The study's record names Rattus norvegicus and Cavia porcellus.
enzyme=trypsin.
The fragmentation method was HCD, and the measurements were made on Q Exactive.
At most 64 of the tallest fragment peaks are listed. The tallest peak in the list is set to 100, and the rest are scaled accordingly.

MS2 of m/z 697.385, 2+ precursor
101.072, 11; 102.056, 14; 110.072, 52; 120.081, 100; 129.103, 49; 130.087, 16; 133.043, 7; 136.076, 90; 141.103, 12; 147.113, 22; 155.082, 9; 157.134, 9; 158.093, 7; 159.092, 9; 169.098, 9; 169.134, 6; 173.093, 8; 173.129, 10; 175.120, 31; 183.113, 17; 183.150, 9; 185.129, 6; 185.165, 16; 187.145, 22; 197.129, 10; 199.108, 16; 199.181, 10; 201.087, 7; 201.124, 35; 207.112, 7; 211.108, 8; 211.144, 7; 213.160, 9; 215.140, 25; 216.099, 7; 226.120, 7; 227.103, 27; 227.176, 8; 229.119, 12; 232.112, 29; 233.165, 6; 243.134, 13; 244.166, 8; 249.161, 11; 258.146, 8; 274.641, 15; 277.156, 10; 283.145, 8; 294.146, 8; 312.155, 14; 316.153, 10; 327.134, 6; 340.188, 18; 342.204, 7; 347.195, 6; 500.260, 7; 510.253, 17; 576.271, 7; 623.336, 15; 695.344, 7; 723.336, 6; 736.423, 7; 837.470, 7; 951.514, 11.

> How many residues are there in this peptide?
Length: 12 residues.

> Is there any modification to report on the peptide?
Nope.

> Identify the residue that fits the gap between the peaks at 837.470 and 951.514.
A gap of 114.044 fits asparagine (N), residue mass 114.043.

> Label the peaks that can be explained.
175.120: y1 +R
510.253: y4 +FMG
623.336: y5 +I
736.423: y6 +I
837.470: y7 +T
951.514: y8 +N
229.119: b2 +EV
158.093: y1-17
211.108: b2-18
312.155: b3-18
102.056: a1
201.124: a2
120.081: imm. F

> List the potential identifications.
EVTLNTIIFMGR 0.99

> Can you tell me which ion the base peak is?
The peak at m/z 120.081 comes from imm. F, that is, the immonium ion of phenylalanine.